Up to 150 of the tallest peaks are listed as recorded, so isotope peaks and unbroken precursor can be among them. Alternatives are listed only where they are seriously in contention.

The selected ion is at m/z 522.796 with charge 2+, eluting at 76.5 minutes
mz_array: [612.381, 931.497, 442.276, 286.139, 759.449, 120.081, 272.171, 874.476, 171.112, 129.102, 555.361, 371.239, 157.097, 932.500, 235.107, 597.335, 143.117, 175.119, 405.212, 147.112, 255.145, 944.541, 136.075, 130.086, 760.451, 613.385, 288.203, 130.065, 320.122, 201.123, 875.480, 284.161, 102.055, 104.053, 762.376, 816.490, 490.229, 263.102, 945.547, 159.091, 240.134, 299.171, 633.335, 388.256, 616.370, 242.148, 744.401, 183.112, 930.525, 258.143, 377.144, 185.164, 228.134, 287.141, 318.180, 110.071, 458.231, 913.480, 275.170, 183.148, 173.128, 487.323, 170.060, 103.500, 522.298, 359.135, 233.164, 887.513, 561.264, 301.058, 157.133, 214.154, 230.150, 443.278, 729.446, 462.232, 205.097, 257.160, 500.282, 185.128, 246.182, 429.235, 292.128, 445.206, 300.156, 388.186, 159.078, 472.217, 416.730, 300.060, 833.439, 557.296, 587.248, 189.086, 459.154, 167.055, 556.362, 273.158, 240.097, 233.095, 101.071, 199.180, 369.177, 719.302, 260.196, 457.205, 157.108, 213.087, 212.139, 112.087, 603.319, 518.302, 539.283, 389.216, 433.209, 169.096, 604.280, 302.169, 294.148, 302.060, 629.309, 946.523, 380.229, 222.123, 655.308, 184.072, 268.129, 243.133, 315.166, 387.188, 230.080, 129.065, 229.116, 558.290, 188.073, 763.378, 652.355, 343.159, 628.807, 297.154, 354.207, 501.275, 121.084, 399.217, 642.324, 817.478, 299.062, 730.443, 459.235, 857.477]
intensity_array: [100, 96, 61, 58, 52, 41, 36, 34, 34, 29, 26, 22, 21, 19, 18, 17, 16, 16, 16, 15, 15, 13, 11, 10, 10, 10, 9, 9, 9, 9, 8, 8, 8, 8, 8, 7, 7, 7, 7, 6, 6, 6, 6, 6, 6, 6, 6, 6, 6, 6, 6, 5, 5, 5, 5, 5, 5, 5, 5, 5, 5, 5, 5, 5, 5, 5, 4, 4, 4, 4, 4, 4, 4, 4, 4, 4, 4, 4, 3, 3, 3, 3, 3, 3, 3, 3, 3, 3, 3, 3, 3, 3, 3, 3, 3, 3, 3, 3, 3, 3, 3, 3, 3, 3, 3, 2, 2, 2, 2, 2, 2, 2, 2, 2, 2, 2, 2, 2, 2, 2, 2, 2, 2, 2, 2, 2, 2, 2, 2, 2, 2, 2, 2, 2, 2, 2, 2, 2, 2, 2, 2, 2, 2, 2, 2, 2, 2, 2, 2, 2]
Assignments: y1 +R 175.119 | y2 +P 272.171 | y3 +V 371.239 | y4 +A 442.276 | y5 +L 555.361 | y6 +G 612.381 | y7 +F 759.449 | y7²⁺ 380.229 | y8 +D 874.476 | y9 +G 931.497 | b2 +IG 171.112 | b3 +D 286.139 | b4 +F 433.209 | b5 +G 490.229 | y1-H2O 157.108 | y2-NH3 255.145 | y9-H2O 913.480 | b3-H2O 268.129 | b5-H2O 472.217 | a2 143.117 | a3 258.143 | a4 405.212 | a5 462.232 | int LA-CO 157.133 | int LA 185.128 | int FG 205.097 | int DF-CO 235.107 | int GLA 242.148 | int DF 263.102 | int FGL 318.180 | int GDF 320.122 | int GDFG 377.144 | int FGLA 389.216 | Imm-R-NH3 112.087 | Imm-F 120.081 | Imm-F iso1 121.084 | b3 iso1 287.141 | y4 iso1 443.278 | y5 iso1 556.362 | y6 iso1 613.385 | y7 iso1 760.451 | y8 iso1 875.480 | y9 iso1 932.500
Possible identities:
1) IGDFGLAVPR | confident
Explained intensity: 62%; Bond coverage: 9 of 9; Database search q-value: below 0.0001; Precursor neutral mass: 1043.577 Da; Order not fixed by the main ion series: none

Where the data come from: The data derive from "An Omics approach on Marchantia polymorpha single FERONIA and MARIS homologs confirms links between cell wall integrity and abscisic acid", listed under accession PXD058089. This sample is of Marchantia polymorpha origin. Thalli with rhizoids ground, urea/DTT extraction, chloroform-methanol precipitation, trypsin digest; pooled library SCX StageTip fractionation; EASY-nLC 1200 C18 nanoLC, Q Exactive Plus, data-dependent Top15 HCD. Experimental condition: run type: fraction series; material: thallus with rhizoids; pooled conditions: Tak-1, Tak-2, Mpfer-1, Mpmri-1; extract: strong cation exchange fractionation; fraction: SCX fraction 8. Protease used: trypsin. The peptide ions were fragmented by HCD; the mass spectrometer was Q Exactive Plus.